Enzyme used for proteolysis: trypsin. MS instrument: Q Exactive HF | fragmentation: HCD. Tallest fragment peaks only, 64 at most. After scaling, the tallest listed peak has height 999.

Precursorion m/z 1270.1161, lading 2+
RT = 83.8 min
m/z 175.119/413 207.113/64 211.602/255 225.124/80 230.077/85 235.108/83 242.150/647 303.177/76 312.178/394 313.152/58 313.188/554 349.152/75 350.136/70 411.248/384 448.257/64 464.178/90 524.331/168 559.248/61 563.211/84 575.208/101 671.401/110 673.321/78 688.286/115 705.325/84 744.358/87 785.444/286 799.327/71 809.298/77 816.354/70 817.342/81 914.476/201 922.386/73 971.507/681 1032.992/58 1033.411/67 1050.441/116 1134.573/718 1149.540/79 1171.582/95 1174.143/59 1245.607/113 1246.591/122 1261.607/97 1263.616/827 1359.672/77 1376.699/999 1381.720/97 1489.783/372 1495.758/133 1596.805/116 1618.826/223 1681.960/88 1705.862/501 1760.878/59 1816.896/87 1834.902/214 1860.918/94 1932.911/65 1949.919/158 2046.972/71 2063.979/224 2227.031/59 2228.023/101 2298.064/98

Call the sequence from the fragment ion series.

Converting the precursor at m/z 1270.1161 (2+) to neutral mass gives 2538.218 Da.

y series, C-terminal end first, starting from the mass of water plus a proton (19.018):
y1 175.119: +156.101 = R
y2 312.178: +137.059 = H
y3 411.248: +99.070 = V
y4 524.331: +113.083 = L/I
y5 671.401: +147.070 = F
y6 785.444: +114.043 = N
y(n) 971.507: +186.063 = a gap that fits W, or A + D, or E + G (order open)
y(n) 1134.573: +163.066 = Y
y(n) 1263.616: +129.043 = E
y(n) 1376.699: +113.083 = L/I
y(n) 1489.783: +113.084 = L/I
y(n) 1618.826: +129.043 = E
y(n) 1705.862: +87.036 = S
y(n) 1834.902: +129.040 = E
y(n) 1949.919: +115.017 = D
y(n) 2063.979: +114.060 = N
y(n) 2227.031: +163.052 = Y
y(n) 2298.064: +71.033 = A
Subtract the last y ion from the whole peptide (MH+): 241.16 = a gap that fits K + L/I, or L/I + Q (order open)

b series, N-terminal residue first, counted from a proton (1.007):
b2 242.150: +241.143 = a gap that fits L/I + Q (order open)
b3 313.188: +71.038 = A
b(n) 705.325: +392.137 = a stretch that the mass alone does not identify
b(n) 1050.441: +345.116 = a stretch that the mass alone does not identify

Sequence with mass gaps: [241.143]AYNDESELLEY[186.063]NFLVHR. Read L as L or I.

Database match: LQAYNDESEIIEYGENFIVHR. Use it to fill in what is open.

Gap 241.143 -> LQ (241.143)
Gap 186.063 -> GE (186.064)
The peptide's calculated mass is 2538.203 Da.

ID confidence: 0.99
Peak labels: 175.119 (y1); 207.113 (int(AY-CO)); 225.124 (b2-NH3); 230.077 (int(ND)); 235.108 (int(AY)); 242.150 (b2); 312.178 (y2); 313.188 (b3); 349.152 (int(AYN)); 350.136 (int(EYG)); 411.248 (y3); 464.178 (int(AYND)); 524.331 (y4); 671.401 (y5); 705.325 (b6); 785.444 (y6); 816.354 (b7-H2O); 817.342 (b7-NH3); 971.507 (y8); 1033.411 (b9-NH3); 1050.441 (b9); 1134.573 (y9); 1149.540 (y19 2+); 1245.607 (y10-H2O); 1246.591 (y10-NH3); 1261.607 (prec-NH3 2+); 1263.616 (y10); 1359.672 (y11-NH3); 1376.699 (y11); 1489.783 (y12); 1618.826 (y13); 1705.862 (y14); 1816.896 (y15-H2O); 1834.902 (y15); 1932.911 (y16-NH3); 1949.919 (y16); 2063.979 (y17); 2227.031 (y18); 2228.023 (y18 isotope); 2298.064 (y19)